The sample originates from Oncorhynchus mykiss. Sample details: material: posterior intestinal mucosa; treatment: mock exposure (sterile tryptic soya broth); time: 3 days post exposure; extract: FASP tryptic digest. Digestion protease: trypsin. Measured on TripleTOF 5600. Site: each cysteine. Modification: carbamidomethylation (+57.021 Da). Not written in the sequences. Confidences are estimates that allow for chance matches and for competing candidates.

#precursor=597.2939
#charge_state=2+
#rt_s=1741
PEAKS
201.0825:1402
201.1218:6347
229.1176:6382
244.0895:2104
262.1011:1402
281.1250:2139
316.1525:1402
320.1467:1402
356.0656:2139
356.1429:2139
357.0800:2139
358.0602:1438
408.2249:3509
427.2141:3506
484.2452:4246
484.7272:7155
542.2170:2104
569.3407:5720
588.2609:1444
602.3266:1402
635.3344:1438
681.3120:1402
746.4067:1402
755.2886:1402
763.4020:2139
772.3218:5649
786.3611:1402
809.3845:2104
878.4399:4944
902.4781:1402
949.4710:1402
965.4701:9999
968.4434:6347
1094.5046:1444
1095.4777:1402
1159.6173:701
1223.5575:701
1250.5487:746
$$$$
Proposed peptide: VESDQVQNFK
Confidence: 0.99
Alternative assignments: none close
Formula: C51H80N14O19
Calculated mass: 1192.5724 Da
Precursor mass error: +0.7 ppm
Matched intensity: 38%
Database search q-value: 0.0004
Assigned peaks: y8 (965.47), b2 (229.12), a2 (201.12), y7 (878.44), y3 (408.22), y6 (763.40), b5-NH3 (542.22), y9 (1094.50), b3 (316.15), b7 (786.36)